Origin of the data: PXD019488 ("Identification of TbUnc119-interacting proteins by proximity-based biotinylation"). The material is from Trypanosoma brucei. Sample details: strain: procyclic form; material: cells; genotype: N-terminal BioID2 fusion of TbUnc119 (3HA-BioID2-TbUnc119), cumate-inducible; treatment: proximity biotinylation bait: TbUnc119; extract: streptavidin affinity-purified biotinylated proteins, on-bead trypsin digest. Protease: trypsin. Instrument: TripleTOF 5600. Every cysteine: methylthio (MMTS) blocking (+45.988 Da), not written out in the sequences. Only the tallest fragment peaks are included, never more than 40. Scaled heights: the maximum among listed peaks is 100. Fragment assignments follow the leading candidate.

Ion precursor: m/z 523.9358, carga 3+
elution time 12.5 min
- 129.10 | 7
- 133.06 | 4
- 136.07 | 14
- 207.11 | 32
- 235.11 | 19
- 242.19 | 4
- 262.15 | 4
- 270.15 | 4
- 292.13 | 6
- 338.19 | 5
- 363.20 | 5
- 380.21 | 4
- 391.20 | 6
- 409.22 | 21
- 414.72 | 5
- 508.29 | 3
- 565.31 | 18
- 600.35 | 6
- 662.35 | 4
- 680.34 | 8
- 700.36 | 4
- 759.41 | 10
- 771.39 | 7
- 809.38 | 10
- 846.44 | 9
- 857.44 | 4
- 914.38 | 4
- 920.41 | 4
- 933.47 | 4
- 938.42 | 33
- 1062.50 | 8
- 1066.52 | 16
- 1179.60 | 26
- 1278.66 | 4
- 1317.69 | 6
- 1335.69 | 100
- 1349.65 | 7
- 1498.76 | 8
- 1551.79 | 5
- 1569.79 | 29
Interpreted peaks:
| m/z | ion |
|---|---|
| 338.19 | y2 |
| 409.22 | y3 |
| 508.29 | y4 |
| 565.31 | y5 |
| 680.34 | y6 |
| 809.38 | y7 |
| 938.42 | y8 |
| 1066.52 | y9 |
| 1179.60 | y10 |
| 1278.66 | y11 |
| 1335.69 | y12 |
| 1498.76 | y13 |
| 235.11 | b2 |
| 292.13 | b3 |
| 391.20 | b4 |
| 1062.50 | b10 |
| 920.41 | y8-H2O |
| 1317.69 | y12-H2O |
| 207.11 | a2 |
| 363.20 | a4 |
| 1569.79 | prec |
| 242.19 | internal LK |
| 136.07 | imm(Y) |
Assignment: AYGVLKEEDGVAYR
How sure: firm, 99%
Other candidates: none in contention
PTMs: none; Molecular formula: C70H108N18O23; Theoretical neutral mass: 1568.7835 Da; Explained intensity: 81%; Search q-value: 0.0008; Measured neutral mass: 1568.786 Da